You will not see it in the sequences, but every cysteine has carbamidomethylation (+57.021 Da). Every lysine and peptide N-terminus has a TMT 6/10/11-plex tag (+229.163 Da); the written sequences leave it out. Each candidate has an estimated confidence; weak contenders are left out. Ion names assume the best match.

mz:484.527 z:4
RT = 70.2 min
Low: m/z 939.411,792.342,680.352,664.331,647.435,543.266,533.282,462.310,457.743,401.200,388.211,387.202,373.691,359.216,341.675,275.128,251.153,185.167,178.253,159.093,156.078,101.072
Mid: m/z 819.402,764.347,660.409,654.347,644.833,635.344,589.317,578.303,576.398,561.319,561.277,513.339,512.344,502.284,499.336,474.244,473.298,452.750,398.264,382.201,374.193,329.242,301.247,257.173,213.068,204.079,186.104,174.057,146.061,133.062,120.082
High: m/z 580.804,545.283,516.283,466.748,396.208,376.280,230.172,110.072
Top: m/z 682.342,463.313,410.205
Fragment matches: 376.280 y1 +K; 463.313 y2 +S; 576.398 y3 +L; 647.435 y4 +A; 545.283 b3 +AED; 682.342 b4 +H; 341.675 b4^2; 819.402 b5 +H; 410.205 b5^2; 466.748 b6^2 +L; 516.283 b7^2 +V; 580.804 b8^2 +E; 644.833 b9^2 +Q; 680.352 b10^2 +A; 664.331 b4-18; 401.200 b5-18^2; 457.743 b6-18^2; 654.347 a4; 251.153 HL internal; 275.128 HH internal; 388.211 HHL internal; 101.072 Q immonium; 110.072 H immonium; 230.172 cleaved tag
Peptide: AEDHHLVEQALSK
Assignment confidence: firm, 98%
PTMs: only the fixed ones
Formula: C79[13C]8H141N21[15N]2O26
Explained intensity: 62%
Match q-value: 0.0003
Precursor neutral mass: 1934.079 Da
Order not fixed by the main ion series: A1-D3

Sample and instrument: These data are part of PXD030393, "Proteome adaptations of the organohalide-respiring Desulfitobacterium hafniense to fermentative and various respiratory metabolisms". Organism(s): Desulfitobacterium hafniense DCB-2. Conditions of this sample: strain: DCB-2; material: cells; extract: OFF-Gel peptide fraction; fraction: 05. Digestion enzyme: trypsin. The peptide ions were fragmented by HCD; the mass spectrometer was Orbitrap Fusion Lumos.